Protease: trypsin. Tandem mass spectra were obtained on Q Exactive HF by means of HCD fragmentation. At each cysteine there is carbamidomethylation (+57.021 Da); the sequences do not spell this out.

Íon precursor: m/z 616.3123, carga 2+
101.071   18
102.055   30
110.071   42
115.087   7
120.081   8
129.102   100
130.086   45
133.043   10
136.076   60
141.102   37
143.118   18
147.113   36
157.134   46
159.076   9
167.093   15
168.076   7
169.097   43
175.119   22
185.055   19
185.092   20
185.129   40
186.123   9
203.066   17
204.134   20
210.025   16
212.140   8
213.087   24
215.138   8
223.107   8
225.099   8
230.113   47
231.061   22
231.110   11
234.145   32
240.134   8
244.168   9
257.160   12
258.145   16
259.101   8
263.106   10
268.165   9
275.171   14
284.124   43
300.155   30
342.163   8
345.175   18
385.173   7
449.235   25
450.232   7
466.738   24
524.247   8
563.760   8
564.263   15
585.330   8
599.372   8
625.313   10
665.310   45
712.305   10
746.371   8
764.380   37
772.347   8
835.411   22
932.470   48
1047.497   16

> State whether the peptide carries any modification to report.
Negative.

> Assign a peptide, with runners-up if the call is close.
  LADPAVTDSSAGK (confidence 99%)

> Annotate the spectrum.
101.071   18 [?]
102.055   30 [?]
110.071   42 [?]
115.087   7 [?]
120.081   8 [?]
129.102   100 [y1-H2O]
130.086   45 [y1-NH3]
133.043   10 [?]
136.076   60 [?]
141.102   37 [?]
143.118   18 [?]
147.113   36 [y1]
157.134   46 [a2]
159.076   9 [?]
167.093   15 [?]
168.076   7 [?]
169.097   43 [?]
175.119   22 [?]
185.055   19 [?]
185.092   20 [?]
185.129   40 [b2]
186.123   9 [y2-H2O]
203.066   17 [?]
204.134   20 [y2]
210.025   16 [?]
212.140   8 [?]
213.087   24 [?]
215.138   8 [?]
223.107   8 [?]
225.099   8 [?]
230.113   47 [?]
231.061   22 [?]
231.110   11 [?]
234.145   32 [?]
240.134   8 [?]
244.168   9 [?]
257.160   12 [y3-H2O]
258.145   16 [y3-NH3]
259.101   8 [?]
263.106   10 [?]
268.165   9 [int. PAV]
275.171   14 [y3]
284.124   43 [int. ADP]
300.155   30 [b3]
342.163   8 [?]
345.175   18 [y4-NH3]
385.173   7 [?]
449.235   25 [y5]
450.232   7 [b5-H2O]
466.738   24 [y10(2+)]
524.247   8 [y11(2+)]
563.760   8 [?]
564.263   15 [y6]
585.330   8 [?]
599.372   8 [?]
625.313   10 [?]
665.310   45 [y7]
712.305   10 [?]
746.371   8 [y8-H2O]
764.380   37 [y8]
772.347   8 [?]
835.411   22 [y9]
932.470   48 [y10]
1047.497   16 [y11]

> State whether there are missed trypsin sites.
The peptide contains none.

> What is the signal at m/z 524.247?
Identity of m/z 524.247: y11(2+) - the last 11 residues (DPAVTDSSAGK), charge 2+.

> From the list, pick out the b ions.
b2 and b3.

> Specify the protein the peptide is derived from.
Zinc finger protein 346 (PAL_GLEAN10016937, L5JXB2), residues 241 to 253.